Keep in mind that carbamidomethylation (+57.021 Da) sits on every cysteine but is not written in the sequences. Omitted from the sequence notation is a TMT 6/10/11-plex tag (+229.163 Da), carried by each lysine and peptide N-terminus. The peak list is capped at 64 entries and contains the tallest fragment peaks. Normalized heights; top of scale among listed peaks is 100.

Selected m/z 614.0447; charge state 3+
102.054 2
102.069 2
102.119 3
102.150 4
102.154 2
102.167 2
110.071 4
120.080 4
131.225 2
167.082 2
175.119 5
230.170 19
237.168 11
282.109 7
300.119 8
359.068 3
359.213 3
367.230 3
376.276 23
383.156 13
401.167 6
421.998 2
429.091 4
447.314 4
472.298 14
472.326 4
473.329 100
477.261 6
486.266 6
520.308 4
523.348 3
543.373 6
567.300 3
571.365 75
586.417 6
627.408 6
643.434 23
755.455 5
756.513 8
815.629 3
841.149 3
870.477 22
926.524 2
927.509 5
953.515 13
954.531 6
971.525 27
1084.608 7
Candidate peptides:
#1 ELVPSDTLLGLPK: 0.99
PTMs: only the fixed ones
Elemental formula: C79[13C]8H148N16[15N]2O24
Precursor mass error: -0.0 ppm
Matched intensity: 78%
Cleavages seen: 11 of 12
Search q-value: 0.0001
Neutral mass: 1839.112 Da
Peak identities: 102.05: imm E, 230.17: whole tag, 237.17: y2^2, 282.11: internal PSD-H2O, 300.12: internal PSD, 359.21: b1, 376.28: y1, 401.17: internal PSDT, 472.30: b2, 473.33: y2, 543.37: a3, 571.37: b3, 586.42: y3, 643.43: y4, 755.46: b5, 756.51: y5, 870.48: b6, 953.52: b7-H2O, 971.53: b7, 1084.61: b8

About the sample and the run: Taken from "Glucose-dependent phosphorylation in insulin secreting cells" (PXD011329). Origin (species): Rattus norvegicus. Recorded for this sample: strain: INS-1E; material: cell lysate; medium: Krebs-Ringer bicarbonate HEPES buffer; multiplexed conditions: high glucose 16.7 mM and low glucose 2.5 mM at 5, 30 and 60 min. Cleaved with trypsin. Mass spectrometer: LTQ Orbitrap Elite.